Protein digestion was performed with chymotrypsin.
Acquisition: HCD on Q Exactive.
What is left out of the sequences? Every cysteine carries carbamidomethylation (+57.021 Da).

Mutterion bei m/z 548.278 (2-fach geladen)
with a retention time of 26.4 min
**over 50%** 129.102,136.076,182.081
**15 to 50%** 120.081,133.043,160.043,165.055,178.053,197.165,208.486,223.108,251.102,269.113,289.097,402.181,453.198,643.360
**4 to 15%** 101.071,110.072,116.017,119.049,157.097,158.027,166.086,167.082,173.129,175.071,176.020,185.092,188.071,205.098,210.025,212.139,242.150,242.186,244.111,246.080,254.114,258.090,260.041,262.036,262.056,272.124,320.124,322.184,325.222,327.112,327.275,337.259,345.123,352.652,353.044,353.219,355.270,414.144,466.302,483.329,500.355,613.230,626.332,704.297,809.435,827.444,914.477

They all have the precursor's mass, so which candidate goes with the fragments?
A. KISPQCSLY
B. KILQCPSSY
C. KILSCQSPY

Option B: KILQCPSSY.

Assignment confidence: 99%
What each peak is:
| m/z | ion |
|---|---|
| 101.071 | Imm-Q |
| 133.043 | Imm-C(cam) |
| 136.076 | Imm-Y |
| 157.097 | internal-PS-CO |
| 167.082 | internal-PS-H2O |
| 175.071 | internal-SS |
| 182.081 | y1 |
| 185.092 | internal-PS |
| 242.150 | internal-LQ |
| 242.186 | b2 |
| 251.102 | y2-H2O |
| 254.114 | internal-PSS-H2O |
| 258.090 | internal-CP |
| 269.113 | y2 |
| 272.124 | internal-PSS |
| 289.097 | internal-QC |
| 322.184 | b5++ |
| 327.112 | internal-CPS-H2O |
| 327.275 | a3 |
| 337.259 | b3-H2O |
| 345.123 | internal-CPS |
| 355.270 | b3 |
| 402.181 | internal-LQC |
| 453.198 | y4 |
| 466.302 | b4-NH3 |
| 483.329 | b4 |
| 613.230 | y5 |
| 626.332 | b5-NH3 |
| 643.360 | b5 |
| 809.435 | b7-H2O |
| 827.444 | b7 |
| 914.477 | b8 |